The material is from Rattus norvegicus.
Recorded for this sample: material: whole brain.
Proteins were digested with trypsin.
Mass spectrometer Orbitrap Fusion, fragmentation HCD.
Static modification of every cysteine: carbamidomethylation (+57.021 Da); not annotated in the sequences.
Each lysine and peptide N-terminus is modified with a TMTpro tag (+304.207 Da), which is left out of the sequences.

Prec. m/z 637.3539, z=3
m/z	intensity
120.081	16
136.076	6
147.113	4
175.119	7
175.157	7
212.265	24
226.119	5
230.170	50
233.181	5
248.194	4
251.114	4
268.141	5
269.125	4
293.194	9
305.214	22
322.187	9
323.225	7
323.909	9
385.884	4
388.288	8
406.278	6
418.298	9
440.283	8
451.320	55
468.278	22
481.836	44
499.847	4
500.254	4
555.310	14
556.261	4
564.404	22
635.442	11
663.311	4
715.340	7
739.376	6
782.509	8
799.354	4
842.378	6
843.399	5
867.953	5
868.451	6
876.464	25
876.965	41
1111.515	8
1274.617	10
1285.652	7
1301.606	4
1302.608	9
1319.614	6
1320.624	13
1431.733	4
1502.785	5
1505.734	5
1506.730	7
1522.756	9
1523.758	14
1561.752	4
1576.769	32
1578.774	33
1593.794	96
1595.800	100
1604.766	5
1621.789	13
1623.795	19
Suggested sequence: YSCQREFALK
Estimated confidence: 99%
Could also be: none
Modifications: only the fixed ones; Elemental formula: C73[13C]14H138N18[15N]4O23S; Calculated mass: 1909.0377 Da; Intensity explained: 23%; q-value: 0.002; Neutral mass: 1909.040 Da; Residues the ladder does not order: none
Peak labels:
| m/z | ion |
|---|---|
| 120.081 | imm(F) |
| 136.076 | imm(Y) |
| 305.214 | intact tag |
| 440.283 | a(1) |
| 451.320 | y(1) |
| 468.278 | b(1) |
| 500.254 | b(5)^2 |
| 555.310 | b(2) |
| 556.261 | b(6)-NH3^2 |
| 564.404 | y(2) |
| 635.442 | y(3) |
| 715.340 | b(3) |
| 782.509 | y(4) |
| 843.399 | b(4) |
| 1111.515 | b(6)-NH3 |